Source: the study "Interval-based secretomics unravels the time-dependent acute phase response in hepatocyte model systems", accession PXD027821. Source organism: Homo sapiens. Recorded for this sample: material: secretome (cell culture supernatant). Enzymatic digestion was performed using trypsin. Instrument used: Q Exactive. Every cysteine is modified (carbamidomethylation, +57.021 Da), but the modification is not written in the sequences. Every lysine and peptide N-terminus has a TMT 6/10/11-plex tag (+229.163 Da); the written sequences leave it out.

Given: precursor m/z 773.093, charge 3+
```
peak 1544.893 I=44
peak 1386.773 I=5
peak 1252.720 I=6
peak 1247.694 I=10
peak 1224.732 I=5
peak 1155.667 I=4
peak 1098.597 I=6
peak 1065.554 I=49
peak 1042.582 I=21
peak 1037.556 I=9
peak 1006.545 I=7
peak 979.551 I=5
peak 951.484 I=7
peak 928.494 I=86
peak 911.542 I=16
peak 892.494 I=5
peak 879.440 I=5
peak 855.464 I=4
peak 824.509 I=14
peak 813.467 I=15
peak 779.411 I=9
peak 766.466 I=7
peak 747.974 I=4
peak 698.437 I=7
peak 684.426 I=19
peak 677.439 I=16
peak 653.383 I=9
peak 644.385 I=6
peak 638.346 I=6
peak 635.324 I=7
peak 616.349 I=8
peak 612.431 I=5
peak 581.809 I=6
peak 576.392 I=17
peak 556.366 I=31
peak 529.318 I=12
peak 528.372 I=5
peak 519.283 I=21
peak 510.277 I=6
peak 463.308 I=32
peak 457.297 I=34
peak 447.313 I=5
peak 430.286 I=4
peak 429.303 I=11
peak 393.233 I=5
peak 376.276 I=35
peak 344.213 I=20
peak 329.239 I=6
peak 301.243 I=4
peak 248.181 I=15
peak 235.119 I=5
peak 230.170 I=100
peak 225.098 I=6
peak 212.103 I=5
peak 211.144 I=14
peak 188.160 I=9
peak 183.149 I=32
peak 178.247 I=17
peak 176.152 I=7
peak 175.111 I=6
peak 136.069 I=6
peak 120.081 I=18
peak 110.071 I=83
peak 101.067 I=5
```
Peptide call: NIVQEDHPIMSFTISK
Confidence: 0.99
Chemical formula: C98[13C]8H171N23[15N]2O30S
Monoisotopic mass: 2316.2553 Da
Explained intensity: 70%
Bond coverage: 15 of 15
Protein match: WD repeat-containing protein 26 (WDR26, Q9H7D7)
Residues the ladder does not order: none
Annotation:
```
peak 1544.893 I=44 [?]
peak 1386.773 I=5 [?]
peak 1252.720 I=6 [y9]
peak 1247.694 I=10 [?]
peak 1224.732 I=5 [?]
peak 1155.667 I=4 [y8]
peak 1098.597 I=6 [?]
peak 1065.554 I=49 [b7]
peak 1042.582 I=21 [y7]
peak 1037.556 I=9 [a7]
peak 1006.545 I=7 [?]
peak 979.551 I=5 [?]
peak 951.484 I=7 [?]
peak 928.494 I=86 [b6]
peak 911.542 I=16 [y6]
peak 892.494 I=5 [?]
peak 879.440 I=5 [?]
peak 855.464 I=4 [?]
peak 824.509 I=14 [y5]
peak 813.467 I=15 [b5]
peak 779.411 I=9 [?]
peak 766.466 I=7 [?]
peak 747.974 I=4 [?]
peak 698.437 I=7 [?]
peak 684.426 I=19 [b4]
peak 677.439 I=16 [y4]
peak 653.383 I=9 [?]
peak 644.385 I=6 [?]
peak 638.346 I=6 [b9(2+)]
peak 635.324 I=7 [?]
peak 616.349 I=8 [?]
peak 612.431 I=5 [?]
peak 581.809 I=6 [b8(2+)]
peak 576.392 I=17 [y3]
peak 556.366 I=31 [b3]
peak 529.318 I=12 [?]
peak 528.372 I=5 [a3]
peak 519.283 I=21 [?]
peak 510.277 I=6 [?]
peak 463.308 I=32 [y2]
peak 457.297 I=34 [b2]
peak 447.313 I=5 [?]
peak 430.286 I=4 [?]
peak 429.303 I=11 [a2]
peak 393.233 I=5 [?]
peak 376.276 I=35 [y1]
peak 344.213 I=20 [b1]
peak 329.239 I=6 [?]
peak 301.243 I=4 [?]
peak 248.181 I=15 [?]
peak 235.119 I=5 [int(HP)]
peak 230.170 I=100 [whole tag]
peak 225.098 I=6 [?]
peak 212.103 I=5 [?]
peak 211.144 I=14 [int(PI)]
peak 188.160 I=9 [?]
peak 183.149 I=32 [int(PI-28)]
peak 178.247 I=17 [?]
peak 176.152 I=7 [?]
peak 175.111 I=6 [?]
peak 136.069 I=6 [?]
peak 120.081 I=18 [imm(F)]
peak 110.071 I=83 [imm(H)]
peak 101.067 I=5 [?]
```